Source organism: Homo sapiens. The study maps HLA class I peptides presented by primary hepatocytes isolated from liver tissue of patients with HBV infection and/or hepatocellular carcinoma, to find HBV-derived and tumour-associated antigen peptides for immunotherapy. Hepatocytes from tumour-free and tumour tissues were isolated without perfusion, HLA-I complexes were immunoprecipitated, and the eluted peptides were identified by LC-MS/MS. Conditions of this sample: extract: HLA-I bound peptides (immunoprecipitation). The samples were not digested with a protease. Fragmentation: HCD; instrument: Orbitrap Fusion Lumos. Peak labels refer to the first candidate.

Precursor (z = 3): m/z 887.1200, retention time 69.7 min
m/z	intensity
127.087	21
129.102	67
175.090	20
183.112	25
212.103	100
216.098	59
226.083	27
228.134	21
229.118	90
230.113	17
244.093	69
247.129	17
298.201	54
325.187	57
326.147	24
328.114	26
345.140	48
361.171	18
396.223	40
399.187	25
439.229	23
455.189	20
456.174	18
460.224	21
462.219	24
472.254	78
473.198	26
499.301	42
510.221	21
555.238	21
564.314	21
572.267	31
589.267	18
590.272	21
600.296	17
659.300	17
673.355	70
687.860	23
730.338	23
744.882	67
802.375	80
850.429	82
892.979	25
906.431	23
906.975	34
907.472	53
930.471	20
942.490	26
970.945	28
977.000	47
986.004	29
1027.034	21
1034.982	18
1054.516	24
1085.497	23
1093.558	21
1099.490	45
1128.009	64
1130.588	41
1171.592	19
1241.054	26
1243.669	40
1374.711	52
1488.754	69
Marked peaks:
y2 247.129
y3 361.171
y4 462.219
y5 590.272
y11 1171.592
b4 460.224
b5 589.267
b7 802.375
b8 930.471
b10 1130.588
b11 1243.669
b12 1374.711
b12^2+ 687.860
b13 1488.754
b13^2+ 744.882
b15^2+ 850.429
b16^2+ 906.975
b17^2+ 942.490
b18^2+ 986.004
y2-H2O 229.118
y5-H2O 572.267
b18-H2O^2+ 977.000
b19-NH3^2+ 1027.034
a2 175.090
internal PNI 325.187
internal NPN 326.147
internal TNE 345.140
internal PNIA 396.223
internal NPNI 439.229
internal QTNE 473.198
b16^2+ iso1 907.472
What it could be:
* AMKEENVKTVLMNPNIASVQTNEV (firm)
Formula: C112H191N31O39S2 | Error: +0.9 ppm | Intensity explained: 50% | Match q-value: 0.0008 | Species: Homo sapiens | Residues the ladder does not order: A1-E4, N6-V7, T9-V10, P14-N15, E23-V24